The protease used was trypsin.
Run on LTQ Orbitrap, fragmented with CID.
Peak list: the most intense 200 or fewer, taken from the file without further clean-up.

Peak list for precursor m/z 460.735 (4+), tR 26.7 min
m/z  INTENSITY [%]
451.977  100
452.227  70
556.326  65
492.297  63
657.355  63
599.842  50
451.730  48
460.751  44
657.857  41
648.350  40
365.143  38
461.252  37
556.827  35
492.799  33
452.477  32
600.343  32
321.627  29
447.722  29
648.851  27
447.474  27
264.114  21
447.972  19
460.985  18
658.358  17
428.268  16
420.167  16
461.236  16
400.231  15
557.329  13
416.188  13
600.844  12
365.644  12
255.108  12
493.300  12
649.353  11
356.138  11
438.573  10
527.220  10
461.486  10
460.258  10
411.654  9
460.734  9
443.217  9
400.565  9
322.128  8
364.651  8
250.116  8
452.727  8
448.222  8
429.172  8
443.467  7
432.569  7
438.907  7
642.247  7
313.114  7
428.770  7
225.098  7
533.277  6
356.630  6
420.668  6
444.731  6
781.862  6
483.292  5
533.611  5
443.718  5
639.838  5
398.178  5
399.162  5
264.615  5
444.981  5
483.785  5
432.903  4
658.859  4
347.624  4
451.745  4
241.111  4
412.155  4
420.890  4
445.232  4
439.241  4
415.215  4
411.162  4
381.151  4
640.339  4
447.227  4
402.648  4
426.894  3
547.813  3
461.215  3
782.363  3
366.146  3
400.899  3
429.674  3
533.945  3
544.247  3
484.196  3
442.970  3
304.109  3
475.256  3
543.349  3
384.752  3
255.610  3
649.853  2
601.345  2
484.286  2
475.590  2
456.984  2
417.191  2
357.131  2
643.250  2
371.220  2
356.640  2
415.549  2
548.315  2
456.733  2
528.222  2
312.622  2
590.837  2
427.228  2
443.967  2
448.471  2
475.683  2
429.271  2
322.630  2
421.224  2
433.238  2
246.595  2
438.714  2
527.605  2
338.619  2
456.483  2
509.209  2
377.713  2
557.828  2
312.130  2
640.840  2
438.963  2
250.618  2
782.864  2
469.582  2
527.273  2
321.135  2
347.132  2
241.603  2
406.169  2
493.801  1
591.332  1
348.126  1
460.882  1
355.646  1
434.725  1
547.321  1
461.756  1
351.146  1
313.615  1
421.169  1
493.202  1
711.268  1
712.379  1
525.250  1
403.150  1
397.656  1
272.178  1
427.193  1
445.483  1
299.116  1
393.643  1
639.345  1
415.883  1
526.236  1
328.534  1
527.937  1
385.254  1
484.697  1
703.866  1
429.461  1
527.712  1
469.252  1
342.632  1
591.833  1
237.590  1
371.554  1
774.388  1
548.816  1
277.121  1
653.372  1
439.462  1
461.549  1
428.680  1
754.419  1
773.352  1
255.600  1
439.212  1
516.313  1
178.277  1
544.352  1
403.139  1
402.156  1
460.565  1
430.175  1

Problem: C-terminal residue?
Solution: K (lysine).

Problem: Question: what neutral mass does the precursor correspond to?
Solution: A neutral mass of 1838.911 Da follows from (m/z − 1.00728) × 4.

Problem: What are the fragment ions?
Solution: b2 at 225.098, b5-H2O^2+ at 255.108, b5-NH3^2+ at 255.600, b5-H2O^2+ isotope at 255.610, b5^2+ at 264.114, b5^2+ isotope at 264.615, y5^2+ at 272.178, b3 at 312.130, b6-H2O^2+ at 312.622, b6-NH3^2+ at 313.114, b6-NH3^2+ isotope at 313.615, b6^2+ at 321.627, b6^2+ isotope at 322.128, b6^2+ 2nd isotope at 322.630, y9^3+ at 328.534, b7-H2O^2+ at 356.138, b7-NH3^2+ at 356.630, b7-H2O^2+ isotope at 356.640, b7-NH3^2+ isotope at 357.131, b7^2+ at 365.143, b7^2+ isotope at 365.644, b7^2+ 2nd isotope at 366.146, y10^3+ at 371.220, y10^3+ isotope at 371.554, b4-H2O at 381.151, y7^2+ at 384.752, y7^2+ isotope at 385.254, b4 at 399.162, y11^3+ at 400.231, y11^3+ isotope at 400.565, y11^3+ 2nd isotope at 400.899, b8-H2O^2+ at 420.167, b8-H2O^2+ isotope at 420.668, b8-H2O^2+ 2nd isotope at 421.169, y8^2+ at 428.268, y8^2+ isotope at 428.770, b8^2+ at 429.172, y8^2+ 2nd isotope at 429.271, b8^2+ isotope at 429.674, b8^2+ 2nd isotope at 430.175, y12^3+ at 438.573, y12^3+ isotope at 438.907, y12^3+ 2nd isotope at 439.241, p-NH3^4+ at 456.483, p-NH3^4+ isotope at 456.733, p-NH3^4+ 2nd isotope at 456.984, p^4+ at 460.734, p^4+ isotope at 460.985, p^4+ 2nd isotope at 461.236, p^4+ 3rd isotope at 461.486, y9-H2O^2+ at 483.292, y9-NH3^2+ at 483.785, b9-H2O^2+ at 484.196, y9-NH3^2+ isotope at 484.286, b9-H2O^2+ isotope at 484.697, y9^2+ at 492.297, y9^2+ isotope at 492.799, b9^2+ at 493.202, y9^2+ 2nd isotope at 493.300, y9^2+ 3rd isotope at 493.801, b5-H2O at 509.209, b5 at 527.220, b10-H2O^2+ at 527.712, y5 at 543.349, y5 isotope at 544.352, y10-H2O^2+ at 547.321, y10-NH3^2+ at 547.813, y10-NH3^2+ isotope at 548.315, y10-NH3^2+ 2nd isotope at 548.816, y10^2+ at 556.326, y10^2+ isotope at 556.827, y10^2+ 2nd isotope at 557.329, y10^2+ 3rd isotope at 557.828, y11-H2O^2+ at 590.837, y11-NH3^2+ at 591.332, y11-NH3^2+ isotope at 591.833, y11^2+ at 599.842, y11^2+ isotope at 600.343, y11^2+ 2nd isotope at 600.844, y11^2+ 3rd isotope at 601.345, b6 at 642.247, b6 isotope at 643.250, y12-H2O^2+ at 648.350, y12-H2O^2+ isotope at 648.851, y12-H2O^2+ 2nd isotope at 649.353, y12-H2O^2+ 3rd isotope at 649.853, y12^2+ at 657.355, y12^2+ isotope at 657.857, y12^2+ 2nd isotope at 658.358, y12^2+ 3rd isotope at 658.859, b7-H2O at 711.268, y13-H2O^2+ at 712.379, b15-H2O^2+ at 781.862, b15-H2O^2+ isotope at 782.363, b15-H2O^2+ 2nd isotope at 782.864

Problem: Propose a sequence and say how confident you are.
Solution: SHSSQN(+0.98)SQQSPKPSVIK
Probability correct: 99%

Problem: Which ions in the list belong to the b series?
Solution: b2, b3, b4, b5, b6, b7, b8 and b9.